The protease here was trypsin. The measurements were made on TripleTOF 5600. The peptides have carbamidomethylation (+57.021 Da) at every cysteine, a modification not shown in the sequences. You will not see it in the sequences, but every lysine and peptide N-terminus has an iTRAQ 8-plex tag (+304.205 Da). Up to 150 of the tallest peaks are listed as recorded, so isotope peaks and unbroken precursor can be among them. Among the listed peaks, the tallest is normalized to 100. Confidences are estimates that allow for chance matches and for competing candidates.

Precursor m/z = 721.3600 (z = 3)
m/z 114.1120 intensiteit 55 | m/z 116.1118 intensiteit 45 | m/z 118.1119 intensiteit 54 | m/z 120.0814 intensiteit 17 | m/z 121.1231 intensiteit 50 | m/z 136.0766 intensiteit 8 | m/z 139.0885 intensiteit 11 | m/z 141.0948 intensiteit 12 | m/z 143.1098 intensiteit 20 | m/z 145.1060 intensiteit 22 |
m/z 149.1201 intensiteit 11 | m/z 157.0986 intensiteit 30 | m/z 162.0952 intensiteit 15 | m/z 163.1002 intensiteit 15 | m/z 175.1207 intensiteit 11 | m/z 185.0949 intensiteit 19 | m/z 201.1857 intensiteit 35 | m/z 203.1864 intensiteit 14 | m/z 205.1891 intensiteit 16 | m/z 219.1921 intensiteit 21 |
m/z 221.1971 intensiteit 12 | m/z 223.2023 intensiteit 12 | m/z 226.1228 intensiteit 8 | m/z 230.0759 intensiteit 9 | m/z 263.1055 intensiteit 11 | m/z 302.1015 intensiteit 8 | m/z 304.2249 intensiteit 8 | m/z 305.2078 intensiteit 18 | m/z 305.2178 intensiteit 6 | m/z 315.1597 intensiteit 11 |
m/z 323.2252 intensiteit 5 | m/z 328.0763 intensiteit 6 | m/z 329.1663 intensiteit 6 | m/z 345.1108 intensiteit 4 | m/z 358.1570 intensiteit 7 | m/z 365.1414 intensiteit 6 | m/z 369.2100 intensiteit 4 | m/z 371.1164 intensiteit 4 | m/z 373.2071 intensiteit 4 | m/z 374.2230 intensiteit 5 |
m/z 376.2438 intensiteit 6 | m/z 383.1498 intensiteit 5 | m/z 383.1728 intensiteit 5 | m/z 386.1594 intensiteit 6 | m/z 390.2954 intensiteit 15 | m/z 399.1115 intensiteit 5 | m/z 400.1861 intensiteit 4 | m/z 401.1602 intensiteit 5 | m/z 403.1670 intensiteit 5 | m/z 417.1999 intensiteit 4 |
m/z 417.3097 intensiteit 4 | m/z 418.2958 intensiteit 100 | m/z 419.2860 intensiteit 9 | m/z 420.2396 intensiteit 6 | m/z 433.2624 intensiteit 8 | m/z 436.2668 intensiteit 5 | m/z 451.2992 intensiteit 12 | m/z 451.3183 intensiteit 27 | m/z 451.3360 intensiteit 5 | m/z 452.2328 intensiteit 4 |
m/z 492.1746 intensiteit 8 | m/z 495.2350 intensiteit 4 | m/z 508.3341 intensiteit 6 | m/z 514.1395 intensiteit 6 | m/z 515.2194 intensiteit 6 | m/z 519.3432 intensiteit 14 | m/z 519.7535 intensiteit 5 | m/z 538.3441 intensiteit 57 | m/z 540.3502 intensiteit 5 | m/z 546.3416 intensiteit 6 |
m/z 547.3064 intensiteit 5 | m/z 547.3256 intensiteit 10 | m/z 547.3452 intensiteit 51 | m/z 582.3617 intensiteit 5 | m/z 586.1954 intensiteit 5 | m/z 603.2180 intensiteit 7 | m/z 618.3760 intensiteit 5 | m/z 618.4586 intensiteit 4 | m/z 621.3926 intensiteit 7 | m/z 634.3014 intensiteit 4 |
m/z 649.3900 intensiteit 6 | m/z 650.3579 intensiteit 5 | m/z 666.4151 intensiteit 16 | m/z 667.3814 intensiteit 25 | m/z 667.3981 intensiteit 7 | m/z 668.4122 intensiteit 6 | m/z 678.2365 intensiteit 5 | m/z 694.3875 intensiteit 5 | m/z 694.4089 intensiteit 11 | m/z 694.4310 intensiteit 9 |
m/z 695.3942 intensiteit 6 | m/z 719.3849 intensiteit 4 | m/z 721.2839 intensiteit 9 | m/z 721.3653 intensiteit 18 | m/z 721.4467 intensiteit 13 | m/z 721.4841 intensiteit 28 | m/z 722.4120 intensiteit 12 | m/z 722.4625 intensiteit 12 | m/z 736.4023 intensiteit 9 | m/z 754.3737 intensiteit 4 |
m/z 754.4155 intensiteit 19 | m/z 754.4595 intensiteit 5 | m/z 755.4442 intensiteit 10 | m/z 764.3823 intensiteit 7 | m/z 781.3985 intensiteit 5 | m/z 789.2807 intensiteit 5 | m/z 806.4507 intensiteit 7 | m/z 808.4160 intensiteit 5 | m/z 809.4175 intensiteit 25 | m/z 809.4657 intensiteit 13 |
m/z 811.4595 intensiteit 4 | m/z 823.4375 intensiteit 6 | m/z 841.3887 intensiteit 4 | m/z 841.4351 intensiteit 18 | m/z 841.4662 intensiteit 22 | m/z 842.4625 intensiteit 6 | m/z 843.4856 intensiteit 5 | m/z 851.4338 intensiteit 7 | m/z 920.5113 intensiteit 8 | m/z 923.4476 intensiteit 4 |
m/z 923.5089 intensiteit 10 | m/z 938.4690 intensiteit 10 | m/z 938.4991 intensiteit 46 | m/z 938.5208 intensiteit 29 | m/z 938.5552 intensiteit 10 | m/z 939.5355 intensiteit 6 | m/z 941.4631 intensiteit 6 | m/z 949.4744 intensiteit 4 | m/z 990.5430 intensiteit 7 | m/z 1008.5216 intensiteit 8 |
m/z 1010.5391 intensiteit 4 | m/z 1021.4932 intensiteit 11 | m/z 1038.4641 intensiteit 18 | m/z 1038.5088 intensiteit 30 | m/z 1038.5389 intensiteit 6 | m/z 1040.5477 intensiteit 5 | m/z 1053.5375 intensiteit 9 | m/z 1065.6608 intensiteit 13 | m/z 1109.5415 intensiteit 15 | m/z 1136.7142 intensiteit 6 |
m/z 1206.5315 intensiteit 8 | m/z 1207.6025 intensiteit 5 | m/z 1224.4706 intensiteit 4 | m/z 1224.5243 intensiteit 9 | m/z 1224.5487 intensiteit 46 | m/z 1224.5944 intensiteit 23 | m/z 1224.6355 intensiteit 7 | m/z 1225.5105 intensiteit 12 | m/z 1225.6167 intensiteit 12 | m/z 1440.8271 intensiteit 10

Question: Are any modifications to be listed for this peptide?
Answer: No reportable modification.

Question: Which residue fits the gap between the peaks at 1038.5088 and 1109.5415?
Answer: Gap 71.0327: alanine (A), residue mass 71.0371.

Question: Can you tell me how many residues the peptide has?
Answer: A total of 14 residues.

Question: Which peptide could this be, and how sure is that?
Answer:
* IEFDNDADPSSESK - 99%

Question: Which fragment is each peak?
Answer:
114.1120,tag reporter
116.1118,tag reporter
118.1119,tag reporter
369.2100,y4-NH3²⁺
390.2954,a1
418.2958,b1
451.3183,y1
492.1746,internal FDND
519.3432,a2
538.3441,y2
547.3452,b2
649.3900,y3-H2O
650.3579,y3-NH3
666.4151,a3
667.3981,y3
694.4089,b3
721.3653,parent³⁺
736.4023,y4-H2O
754.4155,y4
823.4375,y5-H2O
841.4662,y5
842.4625,y5 iso1
920.5113,y6-H2O
938.4991,y6
1021.4932,b6-NH3
1038.5088,b6
1053.5375,y7
1109.5415,b7
1224.5487,b8

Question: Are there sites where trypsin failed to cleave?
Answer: No missed sites.